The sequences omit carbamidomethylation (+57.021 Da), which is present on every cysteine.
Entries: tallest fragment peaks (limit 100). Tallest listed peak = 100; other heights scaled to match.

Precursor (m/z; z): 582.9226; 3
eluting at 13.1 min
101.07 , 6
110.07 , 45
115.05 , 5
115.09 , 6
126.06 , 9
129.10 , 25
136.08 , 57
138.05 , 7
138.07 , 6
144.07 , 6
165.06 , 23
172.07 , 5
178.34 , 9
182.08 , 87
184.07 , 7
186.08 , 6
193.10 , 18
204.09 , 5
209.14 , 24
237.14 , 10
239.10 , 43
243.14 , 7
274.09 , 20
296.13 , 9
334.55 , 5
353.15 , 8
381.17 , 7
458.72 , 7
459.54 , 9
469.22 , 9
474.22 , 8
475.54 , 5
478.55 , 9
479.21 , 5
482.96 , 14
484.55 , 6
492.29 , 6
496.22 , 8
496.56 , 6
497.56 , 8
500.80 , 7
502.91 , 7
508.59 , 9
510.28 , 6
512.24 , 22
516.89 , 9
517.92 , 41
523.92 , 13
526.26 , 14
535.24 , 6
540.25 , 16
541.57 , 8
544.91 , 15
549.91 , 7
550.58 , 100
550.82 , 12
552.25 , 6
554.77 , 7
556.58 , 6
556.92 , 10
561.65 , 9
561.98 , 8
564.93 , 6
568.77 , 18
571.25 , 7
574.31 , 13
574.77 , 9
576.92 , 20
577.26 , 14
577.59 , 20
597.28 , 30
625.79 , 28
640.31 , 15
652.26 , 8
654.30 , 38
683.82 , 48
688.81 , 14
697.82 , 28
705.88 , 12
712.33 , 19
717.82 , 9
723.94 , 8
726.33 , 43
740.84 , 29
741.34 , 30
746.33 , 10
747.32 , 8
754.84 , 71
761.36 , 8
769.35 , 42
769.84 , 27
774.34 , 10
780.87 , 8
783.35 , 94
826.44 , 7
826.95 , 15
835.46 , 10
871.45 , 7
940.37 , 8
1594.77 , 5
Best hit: GRGSRGGSGGSYGGGGSGGGY [very high, 99%]
Precursor error: -0.4 ppm
Cleavages seen: 10 of 20
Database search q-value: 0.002
Protein match: Keratin, type I cytoskeletal 9 (KRT9, P35527)
Residues: 486-506
Organism: Homo sapiens
Order taken from the database: G1-S11
Fragment annotation: imm. Y at 136.08, GGG internal at 172.07, y1 at 182.08, y2 at 239.10, y3 at 296.13, y4 at 353.15, b11^2 at 458.72, b12^2 at 540.25, b13^2 at 568.77, parent-18^3 at 576.92, b14^2 at 597.28, b15^2 at 625.79, b16^2 at 654.30, b17-18^2 at 688.81, b17^2 at 697.82, b18-17^2 at 717.82, b18^2 at 726.33, b19^2 at 754.84, b20-18^2 at 774.34, b20^2 at 783.35

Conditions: Sample: Homo sapiens. Experimental condition: material: sperm; extract: acid-extracted protamines, gel bands of protamine 1 and 2. Protein digestion was performed with chymotrypsin. The instrument in this experiment was Orbitrap Fusion Lumos.